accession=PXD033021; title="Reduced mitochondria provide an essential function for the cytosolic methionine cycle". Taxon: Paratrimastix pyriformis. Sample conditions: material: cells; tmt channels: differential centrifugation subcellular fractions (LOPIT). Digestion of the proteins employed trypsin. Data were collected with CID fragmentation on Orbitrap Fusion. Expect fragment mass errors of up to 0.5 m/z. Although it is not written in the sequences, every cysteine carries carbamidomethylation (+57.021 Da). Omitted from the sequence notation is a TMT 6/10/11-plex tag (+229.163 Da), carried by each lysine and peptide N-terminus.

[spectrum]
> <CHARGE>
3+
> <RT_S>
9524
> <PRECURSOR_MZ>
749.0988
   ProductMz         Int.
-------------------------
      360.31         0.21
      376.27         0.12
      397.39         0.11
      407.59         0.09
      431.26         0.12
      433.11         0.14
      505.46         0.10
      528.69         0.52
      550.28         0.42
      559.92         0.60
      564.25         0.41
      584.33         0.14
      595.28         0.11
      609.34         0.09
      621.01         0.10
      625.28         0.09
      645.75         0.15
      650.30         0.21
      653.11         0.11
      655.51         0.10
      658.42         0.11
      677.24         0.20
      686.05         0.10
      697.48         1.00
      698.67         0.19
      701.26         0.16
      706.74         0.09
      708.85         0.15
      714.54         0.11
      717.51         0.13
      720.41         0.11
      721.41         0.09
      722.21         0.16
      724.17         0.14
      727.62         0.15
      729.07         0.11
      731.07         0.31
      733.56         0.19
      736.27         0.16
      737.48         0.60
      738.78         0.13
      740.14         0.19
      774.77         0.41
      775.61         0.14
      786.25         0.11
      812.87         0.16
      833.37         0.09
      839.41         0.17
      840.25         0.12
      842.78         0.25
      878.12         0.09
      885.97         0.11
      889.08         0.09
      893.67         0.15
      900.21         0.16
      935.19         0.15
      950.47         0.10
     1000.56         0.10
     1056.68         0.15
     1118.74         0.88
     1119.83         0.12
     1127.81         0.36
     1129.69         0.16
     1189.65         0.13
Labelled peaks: 550.28 y4, 950.47 y8, 1118.74 y10, 559.92 y10^2, 1189.65 y11, 595.28 y11^2, 677.24 y12^2, 774.77 y14^2, 584.33 b4, 697.48 b5, 893.67 b7, 1056.68 b8, 1127.81 b9, 564.25 b9^2, 698.67 b5 13C, 1119.83 y10 13C
Peptide call: TPVGIPVYAPADLTAYVLR
Probability: 0.99
Mods: only the fixed ones | Precursor error: +1.1 ppm | Bonds covered: 7 of 18 | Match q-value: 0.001 | Source protein: 6-deoxyerythronolide-B synthase EryA1 (PAPYR_2110, A0ABQ8UUU9) | Organism: Paratrimastix pyriformis | Observed mass: 2244.275 Da | Stretches of unproven order: T1-G4, P6-V7, P10-A11, D12-A15, Y16-R19